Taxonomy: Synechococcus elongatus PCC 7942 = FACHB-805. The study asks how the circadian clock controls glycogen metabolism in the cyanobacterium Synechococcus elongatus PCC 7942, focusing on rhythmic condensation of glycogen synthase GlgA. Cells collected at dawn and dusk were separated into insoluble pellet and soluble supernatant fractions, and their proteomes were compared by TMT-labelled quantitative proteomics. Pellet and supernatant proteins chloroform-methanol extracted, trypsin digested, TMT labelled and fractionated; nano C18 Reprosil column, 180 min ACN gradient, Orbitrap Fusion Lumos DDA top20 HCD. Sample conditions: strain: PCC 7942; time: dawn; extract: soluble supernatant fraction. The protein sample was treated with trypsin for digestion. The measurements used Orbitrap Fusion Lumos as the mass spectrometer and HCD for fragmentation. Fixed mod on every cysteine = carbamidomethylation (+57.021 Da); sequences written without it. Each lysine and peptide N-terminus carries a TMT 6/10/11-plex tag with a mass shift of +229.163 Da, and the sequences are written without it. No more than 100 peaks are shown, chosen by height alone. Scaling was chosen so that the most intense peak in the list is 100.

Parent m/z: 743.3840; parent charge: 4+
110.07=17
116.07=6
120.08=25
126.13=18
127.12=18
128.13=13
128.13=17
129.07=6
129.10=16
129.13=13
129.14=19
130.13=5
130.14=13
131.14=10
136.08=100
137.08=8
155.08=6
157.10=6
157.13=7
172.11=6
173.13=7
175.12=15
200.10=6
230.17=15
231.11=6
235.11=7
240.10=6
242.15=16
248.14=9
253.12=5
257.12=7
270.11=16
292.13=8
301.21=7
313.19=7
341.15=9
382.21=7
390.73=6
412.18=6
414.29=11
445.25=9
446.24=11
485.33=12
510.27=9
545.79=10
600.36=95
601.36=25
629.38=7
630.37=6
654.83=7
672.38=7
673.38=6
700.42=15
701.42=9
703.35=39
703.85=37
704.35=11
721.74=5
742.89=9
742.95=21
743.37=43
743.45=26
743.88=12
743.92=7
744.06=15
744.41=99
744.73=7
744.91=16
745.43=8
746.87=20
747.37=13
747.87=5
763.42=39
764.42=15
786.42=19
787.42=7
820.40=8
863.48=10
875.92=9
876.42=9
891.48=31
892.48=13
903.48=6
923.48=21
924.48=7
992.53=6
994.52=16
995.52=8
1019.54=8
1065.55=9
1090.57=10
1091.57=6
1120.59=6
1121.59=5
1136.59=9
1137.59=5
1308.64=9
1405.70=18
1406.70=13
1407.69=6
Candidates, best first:
1. AIADYQQALQFSPGDAAAHNNLGNVR	very high
Modified residues: only the fixed ones | Theoretical neutral mass: 2969.4947 Da | Precursor mass error: +4.1 ppm | Share of listed intensity explained: 69% | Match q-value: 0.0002 | Protein: TPR repeat (Synpcc7942_1972, Q31LR7) | Organism: Synechococcus elongatus | Observed mass: 2969.507 Da | Residues whose order the peaks leave open: L9-Q10, G14-D15, N21-L22, G23-V25
Interpreted peaks:
imm(H): 110.07
imm(F): 120.08
tag reporter: 126.13
tag reporter: 127.12
tag reporter: 128.13
tag reporter: 128.13
tag reporter: 129.13
tag reporter: 129.14
tag reporter: 130.13
tag reporter: 130.14
tag reporter: 131.14
imm(Y): 136.08
imm(Y) 13C: 137.08
internal-PG: 155.08
internal-QA-CO: 172.11
y1: 175.12
internal-QA: 200.10
intact tag: 230.17
internal-FS: 235.11
internal-LQ: 242.15
internal-QQ: 257.12
internal-PGD: 270.11
internal-YQ: 292.13
b1: 301.21
internal-QAL: 313.19
internal-PGDA: 341.15
internal-PGDAA: 412.18
b2: 414.29
y4: 445.25
b3: 485.33
b4: 600.36
b4 13C: 601.36
y13 2+: 654.83
y6: 672.38
y6 13C: 673.38
y14 2+: 703.35
y14 2+ 13C: 703.85
y14 2+ 13C2: 704.35
y15 2+: 746.87
y15 2+ 13C: 747.37
y15 2+ 13C2: 747.87
b5: 763.42
b5 13C: 764.42
y7: 786.42
y7 13C: 787.42
y16 2+: 820.40
a6: 863.48
y17-NH3 2+: 875.92
y17-NH3 2+ 13C: 876.42
b6: 891.48
b6 13C: 892.48
y8: 923.48
y8 13C: 924.48
y9: 994.52
y9 13C: 995.52
b7: 1019.54
y10: 1065.55
b8: 1090.57
b8 13C: 1091.57
y11: 1136.59
y11 13C: 1137.59
y13: 1308.64
y14: 1405.70
y14 13C: 1406.70
y14 13C2: 1407.69